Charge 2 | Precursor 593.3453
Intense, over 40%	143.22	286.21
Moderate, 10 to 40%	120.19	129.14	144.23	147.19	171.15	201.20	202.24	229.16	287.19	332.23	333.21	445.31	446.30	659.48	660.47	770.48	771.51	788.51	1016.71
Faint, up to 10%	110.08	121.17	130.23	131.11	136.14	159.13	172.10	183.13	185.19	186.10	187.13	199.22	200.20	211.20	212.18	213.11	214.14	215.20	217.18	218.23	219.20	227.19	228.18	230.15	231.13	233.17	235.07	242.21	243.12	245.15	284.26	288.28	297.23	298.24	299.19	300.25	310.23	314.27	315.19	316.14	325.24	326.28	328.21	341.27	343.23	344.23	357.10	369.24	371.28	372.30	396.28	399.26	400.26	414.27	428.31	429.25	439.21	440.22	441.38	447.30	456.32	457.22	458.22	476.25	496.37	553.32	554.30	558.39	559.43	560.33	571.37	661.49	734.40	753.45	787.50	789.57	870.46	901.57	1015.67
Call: GIDIQTILNAK (confidence 99%)
Molecular formula: C52H92N14O17; Error: -0.4 ppm; Protein match: Cilia- and flagella-associated protein 251-like (107965285, A0A7M7IIN9); Protein positions: 315-325; Species: Apis mellifera; Measured neutral mass: 1184.676 Da
Explained peaks: y1-H2O = 129.14 | a2 = 143.22 | y1 = 147.19 | b2 = 171.15 | y2-NH3 = 201.20 | y2 = 218.23 | b3 = 286.21 | y3-H2O = 314.27 | y3-NH3 = 315.19 | y3 = 332.23 | a4 = 371.28 | b4 = 399.26 | y4-NH3 = 428.31 | y4 = 445.31 | y5 = 558.39 | y6 = 659.48 | y7-NH3 = 770.48 | y7 = 787.50 | y9 = 1015.67

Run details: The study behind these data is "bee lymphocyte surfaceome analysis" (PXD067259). Taxon: Apis mellifera. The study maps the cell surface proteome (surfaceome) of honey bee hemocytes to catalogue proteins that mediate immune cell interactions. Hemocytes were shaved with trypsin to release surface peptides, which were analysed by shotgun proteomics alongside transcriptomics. Recorded for this sample: material: hemocytes; extract: cell-surface tryptic shaving peptides. The proteins had been digested by trypsin. Recorded with HCD fragmentation (instrument: Orbitrap Exploris 240). Expect fragment mass errors of up to 0.5 m/z.